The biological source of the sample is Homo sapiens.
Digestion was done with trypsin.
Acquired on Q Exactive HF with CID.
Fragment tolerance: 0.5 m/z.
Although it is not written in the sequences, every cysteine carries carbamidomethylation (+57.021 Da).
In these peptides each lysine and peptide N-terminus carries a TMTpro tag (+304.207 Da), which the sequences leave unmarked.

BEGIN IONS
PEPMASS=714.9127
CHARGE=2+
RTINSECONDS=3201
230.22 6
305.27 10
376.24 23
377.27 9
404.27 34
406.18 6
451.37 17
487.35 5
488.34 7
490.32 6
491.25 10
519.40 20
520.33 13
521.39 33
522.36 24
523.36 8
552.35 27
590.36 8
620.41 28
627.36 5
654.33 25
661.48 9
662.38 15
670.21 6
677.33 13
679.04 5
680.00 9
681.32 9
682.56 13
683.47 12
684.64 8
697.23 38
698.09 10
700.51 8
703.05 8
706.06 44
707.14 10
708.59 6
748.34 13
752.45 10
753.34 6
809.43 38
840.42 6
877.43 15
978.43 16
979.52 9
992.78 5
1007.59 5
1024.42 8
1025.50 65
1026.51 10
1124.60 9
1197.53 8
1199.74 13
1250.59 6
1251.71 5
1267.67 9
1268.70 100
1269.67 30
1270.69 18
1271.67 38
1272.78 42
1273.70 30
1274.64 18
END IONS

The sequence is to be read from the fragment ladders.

Precursor m/z 714.9127 at 2+ works out to 1427.811 Da neutral mass.

y series | from C-terminus | start H2O + H+ (19.018):
y1 451.37: +432.35 = K(+304.21)
y2 552.35: +100.98 = T
y3 681.32: +128.97 = E
y4 752.45: +71.13 = A
y5 809.43: +56.98 = G
y7 1025.50: +216.07 = a gap (could be D + T, or E + S, in either order)
Gap from the last y ion to MH+: 403.32 = V with the terminal +304.21

Series: b; read from: N-terminus; start: a proton (1.007):
b1 404.27: +403.26 = V with the terminal +304.21
b2 491.25: +86.98 = S
b3 620.41: +129.16 = E
b4 677.33: +56.92 = G
b5 748.34: +71.01 = A
b6 877.43: +129.09 = E
b7 978.43: +101.00 = T
Delta mass, final b ion to full peptide (MH+ minus water): 432.38 = K(+304.21)

Sequence matched: VSEGAETK (theoretical mass 1427.812 Da).

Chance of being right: 0.99
Peak assignments: {"376.24": "a1", "404.27": "b1", "451.37": "y1", "491.25": "b2", "552.35": "y2", "620.41": "b3", "677.33": "b4", "681.32": "y3", "706.06": "precursor-18(2+)", "748.34": "b5", "752.45": "y4", "809.43": "y5", "877.43": "b6", "978.43": "b7", "979.52": "b7 iso1", "1007.59": "y7-18", "1025.50": "y7", "1026.51": "y7 iso1"}